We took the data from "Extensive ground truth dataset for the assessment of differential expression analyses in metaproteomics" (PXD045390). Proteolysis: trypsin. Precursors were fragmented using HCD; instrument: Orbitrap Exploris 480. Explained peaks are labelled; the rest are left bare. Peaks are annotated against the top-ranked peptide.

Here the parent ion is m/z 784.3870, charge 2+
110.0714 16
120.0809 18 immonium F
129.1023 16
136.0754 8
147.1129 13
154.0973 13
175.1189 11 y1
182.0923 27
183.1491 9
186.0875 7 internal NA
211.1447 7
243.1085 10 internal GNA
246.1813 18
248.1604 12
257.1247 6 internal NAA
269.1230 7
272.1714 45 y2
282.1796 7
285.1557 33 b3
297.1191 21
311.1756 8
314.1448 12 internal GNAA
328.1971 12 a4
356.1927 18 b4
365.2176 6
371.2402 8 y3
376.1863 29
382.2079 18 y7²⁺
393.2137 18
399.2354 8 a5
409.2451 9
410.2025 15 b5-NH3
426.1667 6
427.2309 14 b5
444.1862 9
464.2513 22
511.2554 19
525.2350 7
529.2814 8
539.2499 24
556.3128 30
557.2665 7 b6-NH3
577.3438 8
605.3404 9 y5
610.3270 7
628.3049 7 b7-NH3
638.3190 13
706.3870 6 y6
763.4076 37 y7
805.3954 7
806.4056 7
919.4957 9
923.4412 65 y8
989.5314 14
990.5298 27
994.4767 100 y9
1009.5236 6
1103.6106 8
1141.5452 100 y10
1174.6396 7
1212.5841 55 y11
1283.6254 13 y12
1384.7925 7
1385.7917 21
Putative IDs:
- LGNAAFAC(+57.02)GTSFVPR [99%]
Molecular formula: C69H106N20O20S; Calculated monoisotopic mass: 1566.7613 Da; Precursor error: -1.2 ppm; Intensity explained: 55%; Bond coverage: 11 of 14; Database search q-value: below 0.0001